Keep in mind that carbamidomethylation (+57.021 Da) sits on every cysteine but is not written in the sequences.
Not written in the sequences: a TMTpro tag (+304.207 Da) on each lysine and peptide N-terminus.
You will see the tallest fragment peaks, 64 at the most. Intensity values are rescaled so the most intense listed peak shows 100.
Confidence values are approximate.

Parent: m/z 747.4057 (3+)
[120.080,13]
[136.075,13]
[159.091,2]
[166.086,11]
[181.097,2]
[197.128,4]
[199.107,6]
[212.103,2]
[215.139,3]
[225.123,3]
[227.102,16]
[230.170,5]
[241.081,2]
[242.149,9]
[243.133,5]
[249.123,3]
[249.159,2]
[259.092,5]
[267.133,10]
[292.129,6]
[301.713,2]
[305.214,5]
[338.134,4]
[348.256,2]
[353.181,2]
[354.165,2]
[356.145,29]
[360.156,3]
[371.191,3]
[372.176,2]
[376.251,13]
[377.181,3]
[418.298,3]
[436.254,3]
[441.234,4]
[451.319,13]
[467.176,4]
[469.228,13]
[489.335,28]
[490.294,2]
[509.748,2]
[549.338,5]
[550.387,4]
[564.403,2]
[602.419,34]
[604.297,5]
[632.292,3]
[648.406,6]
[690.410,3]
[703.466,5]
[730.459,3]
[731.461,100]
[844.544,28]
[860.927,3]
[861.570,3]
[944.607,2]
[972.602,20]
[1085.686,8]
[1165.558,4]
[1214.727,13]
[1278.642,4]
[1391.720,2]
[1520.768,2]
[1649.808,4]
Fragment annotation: y1 +F 166.086; y2 +T 267.133; b1 +A 376.251; b2 +L 489.335; b3 +L 602.419; b4 +E 731.461; b5 +L 844.544; b6 +Q 972.602; b7 +L 1085.686; b8 +E 1214.727; y2-H2O 249.123; y3-H2O 377.181; a1 348.256; a4 703.466; a6 944.607; int. EP-CO 199.107; int. LE-CO 215.139; int. LE-H2O 225.123; int. EP 227.102; int. EE-H2O 241.081; int. LQ 242.149; int. LE 243.133; int. EE 259.092; int. YQ 292.129; int. EPE-H2O 338.134; int. ELQ-H2O 353.181; int. EEL-H2O 354.165; int. EPE 356.145; int. ELQ 371.191; int. EEL 372.176; int. LEPE 469.228; int. PEELY 632.292; immonium F 120.080; immonium Y 136.075; whole tag 305.214
Ranked matches:
1) ALLELQLEPEELYQTF, probability 0.50
2) ALLELQLEPEEIYQTF, probability 0.50
The I/L forms fit the peaks equally well.

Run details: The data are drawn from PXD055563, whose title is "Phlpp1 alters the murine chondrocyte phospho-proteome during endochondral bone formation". The sample material stems from Mus musculus. The sample: material: chondrocytes; extract: total protein (unenriched); fraction: 02. The digesting enzyme was trypsin. These spectra were measured on Orbitrap Fusion Lumos.